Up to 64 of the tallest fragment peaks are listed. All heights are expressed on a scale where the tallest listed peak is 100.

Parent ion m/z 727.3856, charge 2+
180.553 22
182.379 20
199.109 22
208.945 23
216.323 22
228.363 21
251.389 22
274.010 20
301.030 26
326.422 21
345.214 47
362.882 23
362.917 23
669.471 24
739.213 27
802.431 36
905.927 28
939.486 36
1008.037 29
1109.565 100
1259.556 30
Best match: SKEGLHGTLGEPTK
Confidence: tentative
Measured neutral mass: 1452.757 Da
Annotated peaks: 199.109 b2-NH3 | 345.214 y3 | 802.431 y8 | 939.486 y9 | 1109.565 b11

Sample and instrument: The sample analysed here came from Saccharomyces cerevisiae. The proteins underwent trypsin digestion. These spectra were measured on Orbitrap Fusion Lumos. The software merged each recognised isotope cluster into one peak at charge 1.